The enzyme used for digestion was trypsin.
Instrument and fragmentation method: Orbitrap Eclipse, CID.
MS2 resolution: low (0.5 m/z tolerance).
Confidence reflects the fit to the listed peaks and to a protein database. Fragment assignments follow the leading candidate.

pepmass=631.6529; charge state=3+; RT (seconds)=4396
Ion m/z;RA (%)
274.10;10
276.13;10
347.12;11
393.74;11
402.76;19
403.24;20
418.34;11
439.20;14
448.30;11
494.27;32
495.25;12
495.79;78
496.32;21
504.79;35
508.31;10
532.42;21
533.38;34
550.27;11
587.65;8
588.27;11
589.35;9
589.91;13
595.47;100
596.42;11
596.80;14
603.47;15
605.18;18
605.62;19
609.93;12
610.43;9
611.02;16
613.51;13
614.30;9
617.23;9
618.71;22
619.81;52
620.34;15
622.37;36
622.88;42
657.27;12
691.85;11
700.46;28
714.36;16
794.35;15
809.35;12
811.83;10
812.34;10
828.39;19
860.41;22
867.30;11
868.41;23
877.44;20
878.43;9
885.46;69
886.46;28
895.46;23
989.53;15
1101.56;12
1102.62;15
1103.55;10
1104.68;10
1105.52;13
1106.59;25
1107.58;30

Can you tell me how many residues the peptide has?
Peptide length = 14 residues.

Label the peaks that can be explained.
276.13 y2 +TR
347.12 y3 +A
494.27 y4 +F
657.27 y5 +Y
714.36 y6 +G
828.39 y7 +N
885.46 y8 +G
550.27 y10++ +TL
794.35 b4
895.46 b5 +T
504.79 b6++ +L
533.38 b7++ +G
700.46 b10++ +NGY
809.35 b12++ +FA
877.44 b5-H2O
495.25 y4 isotope
878.43 b5-H2O isotope
886.46 y8 isotope

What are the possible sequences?
[+304.2071]-ESLC[+57.0215]TLGNGYFATR
Confidence: 0.99
Not ruled out: none

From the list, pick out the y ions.
y2, y3, y4, y5, y6, y7, y8 and y10.

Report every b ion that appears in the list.
b4, b5, b6, b7, b10 and b12.

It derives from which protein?
Trehalose-6-phosphate phosphatase (KY5_7210, A0A291QKY6), residues 24 to 37 (shared; other genes: 1).

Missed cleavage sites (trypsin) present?
No missed cleavages.